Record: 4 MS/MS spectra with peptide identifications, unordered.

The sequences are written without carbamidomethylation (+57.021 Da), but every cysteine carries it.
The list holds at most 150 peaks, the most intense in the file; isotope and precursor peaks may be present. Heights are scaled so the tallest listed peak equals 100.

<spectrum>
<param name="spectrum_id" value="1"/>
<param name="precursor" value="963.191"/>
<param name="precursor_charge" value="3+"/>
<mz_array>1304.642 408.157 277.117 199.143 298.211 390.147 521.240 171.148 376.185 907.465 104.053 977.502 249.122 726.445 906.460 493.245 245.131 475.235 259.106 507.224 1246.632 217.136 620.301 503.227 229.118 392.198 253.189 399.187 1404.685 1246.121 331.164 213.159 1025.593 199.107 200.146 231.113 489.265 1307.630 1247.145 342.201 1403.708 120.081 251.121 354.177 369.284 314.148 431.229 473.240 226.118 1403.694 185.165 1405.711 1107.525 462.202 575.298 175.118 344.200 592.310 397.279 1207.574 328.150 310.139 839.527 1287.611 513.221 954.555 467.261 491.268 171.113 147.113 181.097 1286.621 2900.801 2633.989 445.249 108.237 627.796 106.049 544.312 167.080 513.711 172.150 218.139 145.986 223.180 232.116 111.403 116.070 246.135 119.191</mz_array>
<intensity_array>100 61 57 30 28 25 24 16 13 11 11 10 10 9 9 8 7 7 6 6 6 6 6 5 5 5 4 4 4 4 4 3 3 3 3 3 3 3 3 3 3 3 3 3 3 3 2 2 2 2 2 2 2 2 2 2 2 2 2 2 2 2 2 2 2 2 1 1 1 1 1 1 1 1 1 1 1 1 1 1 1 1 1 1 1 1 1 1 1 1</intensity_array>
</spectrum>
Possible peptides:
  VVVVPADDRNNGNAINTLADLPQQLIK | 90%
Calculated mass: 2886.5563 Da
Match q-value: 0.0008
Observed mass: 2886.551 Da
Residues whose order the peaks leave open: P5-L18, P22-I26
Matched peaks:
| m/z | ion |
|---|---|
| 147.113 | y1 |
| 171.148 | a2 |
| 172.150 | a2 M+1 |
| 199.143 | b2 |
| 200.146 | b2 M+1 |
| 298.211 | b3 |
| 369.284 | a4 |
| 397.279 | b4 |
| 467.261 | b9-H2O++ |
| 726.445 | y6 |
| 839.527 | y7 |
| 954.555 | y8 |
| 1025.593 | y9 |
| 1403.708 | b14-H2O |
| 1404.685 | b14-NH3 |

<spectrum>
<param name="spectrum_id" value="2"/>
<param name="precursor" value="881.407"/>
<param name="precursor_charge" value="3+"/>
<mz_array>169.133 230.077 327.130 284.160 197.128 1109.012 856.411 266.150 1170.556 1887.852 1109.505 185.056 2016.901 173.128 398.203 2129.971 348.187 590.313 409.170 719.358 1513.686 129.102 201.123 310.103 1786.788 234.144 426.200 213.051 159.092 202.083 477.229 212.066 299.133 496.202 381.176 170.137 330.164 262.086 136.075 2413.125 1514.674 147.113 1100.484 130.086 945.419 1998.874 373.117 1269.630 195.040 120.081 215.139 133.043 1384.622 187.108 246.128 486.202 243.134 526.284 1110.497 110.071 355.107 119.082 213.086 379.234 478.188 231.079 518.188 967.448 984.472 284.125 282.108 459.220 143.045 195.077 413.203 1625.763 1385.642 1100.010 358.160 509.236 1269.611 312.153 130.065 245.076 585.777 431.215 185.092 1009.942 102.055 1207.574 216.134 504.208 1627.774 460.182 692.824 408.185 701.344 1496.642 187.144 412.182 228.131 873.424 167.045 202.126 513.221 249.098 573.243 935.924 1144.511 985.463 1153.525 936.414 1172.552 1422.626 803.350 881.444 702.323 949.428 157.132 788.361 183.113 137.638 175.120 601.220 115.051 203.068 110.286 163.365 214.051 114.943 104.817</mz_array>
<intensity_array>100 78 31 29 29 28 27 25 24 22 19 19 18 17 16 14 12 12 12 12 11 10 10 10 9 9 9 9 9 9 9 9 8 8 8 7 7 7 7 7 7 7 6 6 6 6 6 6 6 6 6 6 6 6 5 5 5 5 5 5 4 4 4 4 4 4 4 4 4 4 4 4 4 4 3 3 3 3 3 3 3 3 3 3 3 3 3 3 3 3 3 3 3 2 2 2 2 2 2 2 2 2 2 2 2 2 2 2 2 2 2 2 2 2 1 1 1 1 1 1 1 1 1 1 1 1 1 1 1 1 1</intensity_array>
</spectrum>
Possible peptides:
  DNPVSLETCIEDVWQHELENSK | 99%
Calculated mass: 2641.1966 Da
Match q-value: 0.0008
Observed mass: 2641.199 Da
Residues whose order the peaks leave open: D1-N2, C9-I10
Matched peaks:
| m/z | ion |
|---|---|
| 102.055 | immonium E |
| 110.071 | immonium H |
| 129.102 | y1-H2O |
| 130.086 | y1-NH3 |
| 133.043 | immonium C(cam) |
| 147.113 | y1 |
| 159.092 | immonium W |
| 169.133 | int. PV-CO |
| 170.137 | int. PV-CO M+1 |
| 173.128 | int. SL-CO |
| 183.113 | int. SL-H2O |
| 187.108 | int. VS |
| 197.128 | int. PV |
| 201.123 | int. SL |
| 202.083 | a2 |
| 202.126 | int. SL M+1 |
| 212.066 | b2-H2O |
| 213.051 | b2-NH3 |
| 215.139 | int. LE-CO |
| 216.134 | y2-H2O |
| 230.077 | b2 |
| 231.079 | b2 M+1 |
| 234.144 | y2 |
| 243.134 | int. LE |
| 245.076 | int. ED |
| 262.086 | int. TC |
| 266.150 | int. PVS-H2O |
| 284.160 | int. PVS |
| 299.133 | a3 |
| 310.103 | b3-NH3 |
| 312.153 | int. SLE-H2O |
| 327.130 | b3 |
| 330.164 | int. SLE |
| 348.187 | y3 |
| 358.160 | int. IED |
| 398.203 | a4 |
| 408.185 | b4-H2O |
| 409.170 | b4-NH3 |
| 426.200 | b4 |
| 431.215 | int. SLET |
| 459.220 | y4-H2O |
| 477.229 | y4 |
| 496.202 | b5-NH3 |
| 504.208 | int. LETC |
| 509.236 | int. HELE |
| 513.221 | b5 |
| 518.188 | int. CIED |
| 526.284 | int. PVSLE |
| 585.777 | y9++ |
| 590.313 | y5 |
| 692.824 | y11++ |
| 701.344 | y6-H2O |
| 702.323 | y6-NH3 |
| 719.358 | y6 |
| 856.411 | b8 |
| 935.924 | y15-NH3++ |
| 967.448 | y8-NH3 |
| 984.472 | y8 |
| 1100.010 | y18-H2O++ |
| 1100.484 | y18-NH3++ |
| 1109.012 | y18++ |
| 1109.505 | y18++ M+1 |
| 1153.525 | y9-NH3 |
| 1170.556 | y9 |
| 1269.630 | y10 |
| 1384.622 | y11 |
| 1496.642 | y12-NH3 |
| 1513.686 | y12 |
| 1786.788 | b15 |
| 1887.852 | y15 |
| 1998.874 | y16-H2O |
| 2016.901 | y16 |
| 2129.971 | y17 |
| 2413.125 | y20 |

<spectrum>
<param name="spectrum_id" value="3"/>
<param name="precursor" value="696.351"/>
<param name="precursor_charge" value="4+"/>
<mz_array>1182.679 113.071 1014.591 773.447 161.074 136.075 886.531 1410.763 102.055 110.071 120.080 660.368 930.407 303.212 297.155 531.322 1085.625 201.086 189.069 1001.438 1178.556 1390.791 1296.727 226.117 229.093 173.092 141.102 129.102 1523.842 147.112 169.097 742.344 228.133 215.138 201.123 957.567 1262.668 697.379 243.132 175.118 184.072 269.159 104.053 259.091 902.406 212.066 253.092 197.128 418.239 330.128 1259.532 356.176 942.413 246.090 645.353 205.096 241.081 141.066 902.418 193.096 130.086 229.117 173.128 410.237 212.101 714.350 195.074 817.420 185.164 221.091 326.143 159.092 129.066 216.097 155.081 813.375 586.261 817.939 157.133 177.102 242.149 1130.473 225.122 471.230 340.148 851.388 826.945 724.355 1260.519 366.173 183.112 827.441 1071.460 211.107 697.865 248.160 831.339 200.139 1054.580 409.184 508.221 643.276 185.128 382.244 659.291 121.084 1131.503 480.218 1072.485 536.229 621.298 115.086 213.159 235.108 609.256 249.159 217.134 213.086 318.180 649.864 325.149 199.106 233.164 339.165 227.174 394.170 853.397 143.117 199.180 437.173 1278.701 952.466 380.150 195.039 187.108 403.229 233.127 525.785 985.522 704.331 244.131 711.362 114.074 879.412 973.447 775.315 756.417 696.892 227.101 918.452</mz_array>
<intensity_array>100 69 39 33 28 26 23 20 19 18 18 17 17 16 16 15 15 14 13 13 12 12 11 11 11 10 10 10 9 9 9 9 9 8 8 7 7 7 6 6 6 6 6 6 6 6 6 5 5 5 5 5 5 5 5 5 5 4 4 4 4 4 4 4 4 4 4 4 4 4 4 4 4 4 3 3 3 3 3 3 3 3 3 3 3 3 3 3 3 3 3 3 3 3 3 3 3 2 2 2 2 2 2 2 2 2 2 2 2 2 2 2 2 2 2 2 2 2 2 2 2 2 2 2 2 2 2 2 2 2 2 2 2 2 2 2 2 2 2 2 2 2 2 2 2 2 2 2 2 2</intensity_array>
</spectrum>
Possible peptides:
  GMGYIHDGVAEELNNPAGAILEIDRK | 99%
Calculated mass: 2781.3756 Da
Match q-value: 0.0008
Observed mass: 2781.375 Da
Residues whose order the peaks leave open: G1-M2, Y4-H6, D7-G8
Matched peaks:
| m/z | ion |
|---|---|
| 102.055 | immonium E |
| 104.053 | immonium M |
| 110.071 | immonium H |
| 129.066 | int. AG |
| 129.102 | y1-H2O |
| 130.086 | y1-NH3 |
| 136.075 | immonium Y |
| 141.102 | int. PA-CO |
| 147.112 | y1 |
| 157.133 | int. AI-CO |
| 161.074 | a2 |
| 169.097 | int. PA |
| 173.092 | int. AE-CO |
| 185.128 | int. AI |
| 189.069 | b2 |
| 193.096 | int. GY-CO |
| 199.180 | int. IL-CO |
| 200.139 | int. LN-CO |
| 201.086 | int. AE |
| 201.123 | int. ID-CO |
| 212.101 | int. NP |
| 215.138 | int. EL-CO |
| 221.091 | int. GY |
| 225.122 | int. EL-H2O |
| 226.117 | int. PAG |
| 227.174 | int. IL |
| 228.133 | int. LN |
| 229.093 | int. NN |
| 229.117 | int. ID |
| 241.081 | int. EE-H2O |
| 242.149 | int. GAI |
| 243.132 | int. EL |
| 246.090 | b3 |
| 253.092 | int. HD |
| 259.091 | int. EE |
| 297.155 | int. PAGA |
| 303.212 | y2 |
| 326.143 | int. NNP |
| 330.128 | int. AEE |
| 366.173 | int. IHD |
| 409.184 | int. HDGV |
| 410.237 | int. PAGAI |
| 418.239 | y3 |
| 471.230 | int. GYIH |
| 531.322 | y4 |
| 659.291 | b6 |
| 660.368 | y5 |
| 756.417 | y6-NH3 |
| 773.447 | y6 |
| 817.939 | y15-H2O++ |
| 826.945 | y15++ |
| 827.441 | y15++ M+1 |
| 831.339 | b8 |
| 886.531 | y7 |
| 902.418 | a9 |
| 930.407 | b9 |
| 957.567 | y8 |
| 973.447 | a10 |
| 1001.438 | b10 |
| 1014.591 | y9 |
| 1085.625 | y10 |
| 1182.679 | y11 |
| 1259.532 | b12 |
| 1278.701 | y12-H2O |
| 1296.727 | y12 |
| 1410.763 | y13 |
| 1523.842 | y14 |

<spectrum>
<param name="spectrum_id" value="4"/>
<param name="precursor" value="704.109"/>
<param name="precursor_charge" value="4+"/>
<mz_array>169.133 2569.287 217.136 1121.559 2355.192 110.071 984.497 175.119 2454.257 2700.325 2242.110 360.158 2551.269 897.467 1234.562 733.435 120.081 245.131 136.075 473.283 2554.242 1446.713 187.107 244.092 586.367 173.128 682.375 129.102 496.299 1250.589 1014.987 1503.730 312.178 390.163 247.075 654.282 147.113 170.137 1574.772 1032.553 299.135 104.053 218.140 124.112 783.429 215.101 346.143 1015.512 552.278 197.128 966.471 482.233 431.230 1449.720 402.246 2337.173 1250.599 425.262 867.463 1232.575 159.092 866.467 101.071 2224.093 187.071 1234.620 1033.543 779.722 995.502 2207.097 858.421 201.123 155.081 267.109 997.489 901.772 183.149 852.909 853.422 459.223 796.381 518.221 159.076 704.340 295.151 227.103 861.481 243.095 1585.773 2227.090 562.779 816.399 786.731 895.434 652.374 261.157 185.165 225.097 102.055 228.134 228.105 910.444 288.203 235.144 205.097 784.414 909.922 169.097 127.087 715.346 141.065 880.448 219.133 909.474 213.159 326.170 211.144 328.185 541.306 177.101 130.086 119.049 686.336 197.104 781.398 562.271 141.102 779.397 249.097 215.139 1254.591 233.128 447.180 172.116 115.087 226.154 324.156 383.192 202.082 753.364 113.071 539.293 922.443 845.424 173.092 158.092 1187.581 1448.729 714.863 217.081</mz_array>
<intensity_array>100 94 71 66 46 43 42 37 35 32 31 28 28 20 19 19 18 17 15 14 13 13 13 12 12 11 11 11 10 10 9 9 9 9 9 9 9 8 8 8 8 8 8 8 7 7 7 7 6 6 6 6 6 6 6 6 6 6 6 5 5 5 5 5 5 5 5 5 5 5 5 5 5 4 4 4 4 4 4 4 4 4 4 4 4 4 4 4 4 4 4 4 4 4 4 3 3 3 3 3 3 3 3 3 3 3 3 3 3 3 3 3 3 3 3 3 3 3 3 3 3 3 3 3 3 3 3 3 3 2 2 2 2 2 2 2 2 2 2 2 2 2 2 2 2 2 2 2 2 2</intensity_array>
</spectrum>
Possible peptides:
  IMDVLGRPIDEAGPVEHSNTWAIHR | 99%
Calculated mass: 2812.4079 Da
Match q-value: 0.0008
Observed mass: 2812.407 Da
Residues whose order the peaks leave open: G6-R7, D10-E11, P14-V15
Matched peaks:
| m/z | ion |
|---|---|
| 102.055 | immonium E |
| 104.053 | immonium M |
| 110.071 | immonium H |
| 127.087 | int. GP-CO |
| 155.081 | int. GP |
| 158.092 | y1-NH3 |
| 159.092 | immonium W |
| 169.133 | int. PV-CO |
| 170.137 | int. PV-CO M+1 |
| 175.119 | y1 |
| 183.149 | int. PI-CO |
| 185.165 | int. VL-CO |
| 187.107 | int. DV-CO |
| 197.104 | int. HS-CO |
| 197.128 | int. PV |
| 202.082 | int. SN |
| 211.144 | int. PI |
| 213.159 | int. VL |
| 215.101 | int. DV |
| 217.136 | a2 |
| 218.140 | a2 M+1 |
| 225.097 | int. HS |
| 228.134 | y5+++ |
| 245.131 | b2 |
| 247.075 | int. MD |
| 249.097 | int. EH-H2O |
| 267.109 | int. EH |
| 295.151 | y2-NH3 |
| 312.178 | y2 |
| 326.170 | int. PID |
| 328.185 | int. DVL |
| 346.143 | int. MDV |
| 360.158 | b3 |
| 383.192 | int. GPVE |
| 425.262 | y3 |
| 431.230 | a4 |
| 459.223 | b4 |
| 496.299 | y4 |
| 552.278 | y9-H2O++ |
| 682.375 | y5 |
| 714.863 | y12-H2O++ |
| 715.346 | y12-NH3++ |
| 783.429 | y6 |
| 880.448 | b24+++ |
| 897.467 | y7 |
| 909.922 | y16++ |
| 966.471 | y17++ |
| 984.497 | y8 |
| 1014.987 | y18++ |
| 1121.559 | y9 |
| 1250.599 | y10 |
| 1446.713 | y12 |
| 1503.730 | y13 |
| 1574.772 | y14 |
| 2224.093 | y20-H2O |
| 2242.110 | y20 |
| 2337.173 | y21-H2O |
| 2355.192 | y21 |
| 2454.257 | y22 |
| 2551.269 | y23-H2O |
| 2569.287 | y23 |
| 2700.325 | y24 |

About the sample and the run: The digesting enzyme was trypsin. These spectra were measured on Q Exactive. Multiply charged fragments may be listed at their singly charged m/z, since the data were charge-deconvoluted.